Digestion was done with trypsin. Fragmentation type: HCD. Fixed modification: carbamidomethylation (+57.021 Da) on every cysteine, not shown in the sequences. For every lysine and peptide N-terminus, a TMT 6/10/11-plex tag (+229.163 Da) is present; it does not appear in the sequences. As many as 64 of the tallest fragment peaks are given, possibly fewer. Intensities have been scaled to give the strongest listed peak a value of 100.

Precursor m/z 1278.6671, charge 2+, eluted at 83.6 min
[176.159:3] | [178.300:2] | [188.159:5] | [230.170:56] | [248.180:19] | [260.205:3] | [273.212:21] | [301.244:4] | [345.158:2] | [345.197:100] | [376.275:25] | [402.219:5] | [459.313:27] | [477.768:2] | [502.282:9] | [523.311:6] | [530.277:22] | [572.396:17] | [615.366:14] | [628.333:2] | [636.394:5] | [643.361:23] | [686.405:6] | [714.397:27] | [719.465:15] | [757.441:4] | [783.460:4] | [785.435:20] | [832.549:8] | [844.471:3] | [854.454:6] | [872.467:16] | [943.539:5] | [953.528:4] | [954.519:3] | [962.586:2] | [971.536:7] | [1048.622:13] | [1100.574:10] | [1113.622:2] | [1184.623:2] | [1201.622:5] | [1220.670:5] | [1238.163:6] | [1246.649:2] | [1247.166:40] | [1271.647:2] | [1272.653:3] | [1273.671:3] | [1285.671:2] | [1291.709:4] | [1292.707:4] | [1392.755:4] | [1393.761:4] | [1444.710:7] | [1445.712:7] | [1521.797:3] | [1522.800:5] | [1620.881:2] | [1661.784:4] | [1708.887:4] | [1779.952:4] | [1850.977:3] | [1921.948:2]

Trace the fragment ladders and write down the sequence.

With m/z 1278.6671 and charge 2+, the precursor has a neutral mass of 2555.320 Da.

y ions in order from the C-terminus, measured from water plus a proton (19.018):
y1 376.275: +357.257 = K(+229.16)
y2 523.311: +147.036 = M(+15.99)
y3 636.394: +113.083 = L/I
y4 783.460: +147.066 = F
Taking the last y ion from MH+ leaves 1772.87 = a gap, left open

b series (read from the N-terminus; start 1.007, a proton):
b1 345.197: +344.190 = possibly D, after taking off the terminal +229.16
b2 402.219: +57.022 = G
b3 530.277: +128.058 = Q
b4 643.361: +113.084 = L/I
b5 714.397: +71.036 = A
b6 785.435: +71.038 = A
b7 872.467: +87.032 = S
b8 971.536: +99.069 = V
b9 1100.574: +129.038 = E
b10 1201.622: +101.048 = T
b11 1272.653: +71.031 = A
b13 1444.710: +172.057 = a gap consistent with D + G

Given the precursor mass, the b ion at 1444.710 and the y ion at 783.460 break bonds that are 329.16 apart: a gap, left open

So far the sequence reads [344.190]GQLAASVETA[172.057][329.16]FLM[Oxidation]K, with masses in place of the unread parts. Any L could be I.

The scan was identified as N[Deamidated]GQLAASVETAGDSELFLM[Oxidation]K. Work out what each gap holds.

[TMT6plex]-N[Deamidated] accounts for the 344.190 gap (calc. 344.190).
GD accounts for the 172.057 gap (calc. 172.048).
SEL accounts for the 329.16 gap (calc. 329.159).
Its calculated mass is 2555.319 Da, and the precursor gives 2555.320.

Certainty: confident
Explained peaks: 230.170 [intact tag] | 345.197 [b1] | 376.275 [y1] | 402.219 [b2] | 459.313 [y2-CH4SO] | 502.282 [a3] | 523.311 [y2] | 530.277 [b3] | 572.396 [y3-CH4SO] | 615.366 [a4] | 636.394 [y3] | 643.361 [b4] | 686.405 [a5] | 714.397 [b5] | 719.465 [y4-CH4SO] | 757.441 [a6] | 783.460 [y4] | 785.435 [b6] | 832.549 [y5-CH4SO] | 844.471 [a7] | 854.454 [b7-H2O] | 872.467 [b7] | 943.539 [a8] | 953.528 [b8-H2O] | 971.536 [b8] | 1048.622 [y7-CH4SO] | 1100.574 [b9] | 1201.622 [b10] | 1220.670 [y9-CH4SO] | 1272.653 [b11] | 1291.709 [y10-CH4SO] | 1292.707 [y10-CH4SO iso1] | 1392.755 [y11-CH4SO] | 1393.761 [y11-CH4SO iso1] | 1444.710 [b13] | 1445.712 [b13 iso1] | 1521.797 [y12-CH4SO] | 1522.800 [y12-CH4SO iso1]